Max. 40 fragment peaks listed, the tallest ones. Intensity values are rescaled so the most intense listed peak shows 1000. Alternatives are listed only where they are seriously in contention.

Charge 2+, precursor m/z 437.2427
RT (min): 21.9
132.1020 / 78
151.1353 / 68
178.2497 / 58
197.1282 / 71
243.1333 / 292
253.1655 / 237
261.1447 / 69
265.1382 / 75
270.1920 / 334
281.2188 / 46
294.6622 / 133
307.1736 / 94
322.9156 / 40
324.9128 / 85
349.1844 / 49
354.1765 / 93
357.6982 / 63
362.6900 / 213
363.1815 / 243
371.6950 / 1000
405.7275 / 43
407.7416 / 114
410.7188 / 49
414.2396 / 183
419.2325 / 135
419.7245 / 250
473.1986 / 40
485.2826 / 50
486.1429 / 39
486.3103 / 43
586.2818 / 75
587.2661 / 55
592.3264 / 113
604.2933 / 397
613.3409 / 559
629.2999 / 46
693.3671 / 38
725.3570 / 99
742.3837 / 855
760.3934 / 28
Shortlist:
1) LRSQQEL | leaning
Neutral mass: 872.471 Da
Peak labels: 371.6950 is b6^2, 742.3837 is b6, 613.3409 is b5, 604.2933 is y5, 270.1920 is b2, 243.1333 is y2-18, 363.1815 is b6-17^2, 253.1655 is b2-17, 362.6900 is b6-18^2, 725.3570 is b6-17, 307.1736 is b5^2, 132.1020 is y1, 586.2818 is y5-18, 261.1447 is y2, 587.2661 is y5-17, 485.2826 is b4, 473.1986 is int(SQQE), 760.3934 is y6

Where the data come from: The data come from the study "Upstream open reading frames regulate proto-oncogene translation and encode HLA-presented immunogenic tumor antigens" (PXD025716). The sample was obtained from Homo sapiens. Experimental condition: material: CD34-enriched hematopoietic progenitor cells from mobilized blood; clinical group: benign (no hematological malignancy); extract: HLA class I peptides (W6/32 immunoaffinity); method: nano-LC-MS/MS, Orbitrap Fusion Lumos, CID, positive. Sample preparation did not include digestion with a protease. Fragmentation was done with CID.